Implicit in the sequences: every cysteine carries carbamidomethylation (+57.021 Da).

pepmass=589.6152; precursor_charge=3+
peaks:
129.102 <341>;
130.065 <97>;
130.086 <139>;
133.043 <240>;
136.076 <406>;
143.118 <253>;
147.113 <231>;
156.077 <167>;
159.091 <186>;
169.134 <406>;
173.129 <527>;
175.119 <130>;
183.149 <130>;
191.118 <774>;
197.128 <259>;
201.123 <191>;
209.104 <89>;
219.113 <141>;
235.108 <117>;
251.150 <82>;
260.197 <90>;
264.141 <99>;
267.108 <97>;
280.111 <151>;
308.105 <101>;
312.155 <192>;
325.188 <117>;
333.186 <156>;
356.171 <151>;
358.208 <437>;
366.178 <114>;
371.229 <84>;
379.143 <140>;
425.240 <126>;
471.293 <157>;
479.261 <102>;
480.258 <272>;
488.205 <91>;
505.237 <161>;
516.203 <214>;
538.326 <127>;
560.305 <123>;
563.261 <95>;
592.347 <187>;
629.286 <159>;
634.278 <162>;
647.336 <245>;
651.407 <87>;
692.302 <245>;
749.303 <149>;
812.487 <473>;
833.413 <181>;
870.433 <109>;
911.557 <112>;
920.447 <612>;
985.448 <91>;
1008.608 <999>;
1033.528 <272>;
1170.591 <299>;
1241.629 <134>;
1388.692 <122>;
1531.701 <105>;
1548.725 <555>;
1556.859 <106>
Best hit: AFCFAHISWSGDQLK (0.99)
Precursor error: -0.5 ppm; Explained intensity: 39%; Cleavages seen: 11 of 14; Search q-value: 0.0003; From protein: Alpha-N-acetylglucosaminidase (NEMVEDRAFT_v1g89359, A7RQ06); Protein positions: 33-47; Taxon: Nematostella vectensis
Fragment assignments:
m/z 129.102: y1-H2O
m/z 130.086: y1-NH3
m/z 133.043: imm C(cam)
m/z 147.113: y1
m/z 159.091: imm W
m/z 191.118: a2
m/z 219.113: b2
m/z 260.197: y2
m/z 356.171: int(FAH)
m/z 371.229: y3-NH3
m/z 379.143: b3
m/z 516.203: int(CFAH)
m/z 560.305: y5
m/z 647.336: y6
m/z 833.413: y7
m/z 920.447: y8
m/z 1033.528: y9
m/z 1170.591: y10
m/z 1241.629: y11
m/z 1388.692: y12
m/z 1531.701: y13-NH3
m/z 1548.725: y13

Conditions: Biological source: Nematostella vectensis. Digestion protease: trypsin. The instrument used was Q Exactive. Charge deconvolution was applied to those fragments whose charge was readable.